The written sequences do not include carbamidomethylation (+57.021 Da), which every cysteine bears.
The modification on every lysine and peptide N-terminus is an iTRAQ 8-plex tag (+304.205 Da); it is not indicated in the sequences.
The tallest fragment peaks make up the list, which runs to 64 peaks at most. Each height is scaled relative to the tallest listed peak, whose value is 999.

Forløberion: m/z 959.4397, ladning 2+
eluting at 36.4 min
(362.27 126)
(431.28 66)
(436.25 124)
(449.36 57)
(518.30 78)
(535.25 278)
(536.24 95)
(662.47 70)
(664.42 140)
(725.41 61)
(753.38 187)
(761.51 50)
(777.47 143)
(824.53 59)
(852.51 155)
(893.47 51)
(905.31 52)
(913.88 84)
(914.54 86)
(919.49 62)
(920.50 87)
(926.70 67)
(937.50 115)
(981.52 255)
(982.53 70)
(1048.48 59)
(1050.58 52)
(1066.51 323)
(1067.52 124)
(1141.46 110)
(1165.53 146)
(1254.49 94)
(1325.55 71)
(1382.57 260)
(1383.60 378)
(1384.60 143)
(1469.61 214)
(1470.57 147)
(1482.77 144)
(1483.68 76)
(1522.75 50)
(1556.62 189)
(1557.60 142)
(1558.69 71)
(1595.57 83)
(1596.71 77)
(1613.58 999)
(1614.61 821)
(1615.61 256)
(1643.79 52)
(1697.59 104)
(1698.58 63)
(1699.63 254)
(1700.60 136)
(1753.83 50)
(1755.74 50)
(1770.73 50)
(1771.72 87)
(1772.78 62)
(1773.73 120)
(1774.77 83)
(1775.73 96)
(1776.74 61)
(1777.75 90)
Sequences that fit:
  GSSGCVECLEVTCR: 99%
Modified residues: only the fixed ones
Theoretical neutral mass: 1916.8697 Da
Error: -2.5 ppm
Intensity explained: 51%
Cleavages seen: 11 of 13
Order taken from the database: T12-R14
Interpreted peaks:
ion	m/z
b1	362.27
b2-H2O	431.28
y3	436.25
b2	449.36
y4	535.25
y5	664.42
a5	725.41
b5	753.38
y6	777.47
a6	824.53
b6	852.51
y7-H2O	919.49
y7-NH3	920.50
y7	937.50
b7	981.52
b7 M+1	982.53
y8-H2O	1048.48
y8	1066.51
y8 M+1	1067.52
b8	1141.46
y9	1165.53
b9	1254.49
y10	1325.55
y11	1382.57
b10	1383.60
b10 M+1	1384.60
y12	1469.61
y12 M+1	1470.57
b11	1482.77
b11 M+1	1483.68
y13	1556.62
y13 M+1	1557.60

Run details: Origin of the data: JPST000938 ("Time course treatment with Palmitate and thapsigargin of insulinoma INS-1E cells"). Species: Rattus rattus. Experimental condition: material: INS-1E insulinoma cells; strain: INS-1E. Digest: trypsin. Spectra were recorded on LTQ Orbitrap Velos using CID fragmentation. Fragments were measured at unit resolution, so match them within 0.5 m/z.